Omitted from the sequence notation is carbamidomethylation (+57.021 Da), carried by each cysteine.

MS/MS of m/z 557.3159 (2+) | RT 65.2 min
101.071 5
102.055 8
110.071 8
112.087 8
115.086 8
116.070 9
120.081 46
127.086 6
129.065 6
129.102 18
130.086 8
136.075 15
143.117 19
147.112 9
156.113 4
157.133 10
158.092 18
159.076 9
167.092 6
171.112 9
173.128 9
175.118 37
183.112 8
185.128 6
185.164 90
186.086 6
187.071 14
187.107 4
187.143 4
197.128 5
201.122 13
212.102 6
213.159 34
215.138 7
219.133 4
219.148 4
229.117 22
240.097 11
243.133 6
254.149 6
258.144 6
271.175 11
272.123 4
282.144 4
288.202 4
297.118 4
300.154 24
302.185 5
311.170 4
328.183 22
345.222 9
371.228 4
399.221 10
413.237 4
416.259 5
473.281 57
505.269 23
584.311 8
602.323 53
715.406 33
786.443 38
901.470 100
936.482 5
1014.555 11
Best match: VLDALEGAGLR
Estimated confidence: secure, 99%
Not ruled out: none in contention
Monoisotopic mass: 1112.6190 Da; Precursor mass error: -1.5 ppm; Share of listed intensity explained: 74%; Bonds covered: 10 of 10; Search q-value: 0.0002; Neutral mass: 1112.617 Da
Marked peaks: internal GA-CO 101.071, immonium E 102.055, immonium R-NH3 112.087, internal GA 129.065, internal GL-CO 143.117, internal AL-CO 157.133, y1-NH3 158.092, internal DA-CO 159.076, internal GL 171.112, y1 175.118, internal AL 185.128, a2 185.164, internal GAG 186.086, internal DA 187.071, internal LD-CO 201.122, b2 213.159, internal LE-CO 215.138, internal LD 229.117, internal LE 243.133, y2-NH3 271.175, y2 288.202, internal LDA 300.154, b3 328.183, y3 345.222, a4 371.228, b4 399.221, internal LDAL 413.237, y4 416.259, y5 473.281, y6-H2O 584.311, y6 602.323, y7 715.406, y8 786.443, y9 901.470, y10 1014.555

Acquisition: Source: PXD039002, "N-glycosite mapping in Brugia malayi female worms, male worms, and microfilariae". Origin (species): Brugia malayi. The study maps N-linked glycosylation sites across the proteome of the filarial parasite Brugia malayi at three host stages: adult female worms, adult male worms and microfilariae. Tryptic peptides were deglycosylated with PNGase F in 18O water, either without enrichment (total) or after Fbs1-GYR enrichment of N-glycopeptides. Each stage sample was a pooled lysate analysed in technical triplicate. Sample conditions: material: microfilariae; time: microfilariae; treatment: PNGase F deglycosylation in 18O water; extract: total tryptic peptides (no enrichment). Proteins were cut into peptides with trypsin. For these measurements the instrument was Q Exactive and fragmentation was done by HCD.